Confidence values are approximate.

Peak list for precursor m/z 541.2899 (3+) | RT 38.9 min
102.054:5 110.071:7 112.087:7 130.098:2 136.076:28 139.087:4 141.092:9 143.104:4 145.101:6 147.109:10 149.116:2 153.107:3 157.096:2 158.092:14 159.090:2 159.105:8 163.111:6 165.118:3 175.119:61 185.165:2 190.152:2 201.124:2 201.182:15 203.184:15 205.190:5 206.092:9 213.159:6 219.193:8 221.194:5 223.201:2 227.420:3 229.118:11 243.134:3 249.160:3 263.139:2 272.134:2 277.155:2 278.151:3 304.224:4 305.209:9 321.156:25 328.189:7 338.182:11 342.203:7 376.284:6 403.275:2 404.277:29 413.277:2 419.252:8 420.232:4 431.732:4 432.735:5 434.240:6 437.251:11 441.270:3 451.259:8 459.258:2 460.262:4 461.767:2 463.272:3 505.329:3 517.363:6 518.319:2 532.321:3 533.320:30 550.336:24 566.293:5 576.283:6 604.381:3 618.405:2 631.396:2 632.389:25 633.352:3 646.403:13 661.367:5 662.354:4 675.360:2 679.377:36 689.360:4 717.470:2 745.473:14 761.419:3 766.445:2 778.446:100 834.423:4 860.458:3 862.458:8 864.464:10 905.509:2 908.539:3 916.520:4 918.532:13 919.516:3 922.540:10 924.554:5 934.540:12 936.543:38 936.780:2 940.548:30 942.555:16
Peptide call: (+304.21)-NVDSNLVTWNR (prob. 0.90)
Calculated monoisotopic mass: 1620.8527 Da; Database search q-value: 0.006; Observed mass: 1620.848 Da
Assigned peaks:
112.087  R-NH3 immonium
158.092  y1-NH3
159.090  W immonium
175.119  y1
272.134  y2-NH3
305.209  intact tag
338.182  y5++
419.252  b1
518.319  b2
576.283  y4
633.352  b3
675.360  y5
834.423  b5

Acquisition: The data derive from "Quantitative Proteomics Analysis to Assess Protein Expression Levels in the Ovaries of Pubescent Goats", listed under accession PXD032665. The origin of the sample is Capra hircus. Experimental condition: strain: Anhui white goat; material: ovary; itraq mix: prepubertal and pubertal ovaries. The peptides result from digestion with trypsin. The experiment used Q Exactive HF as its mass spectrometer.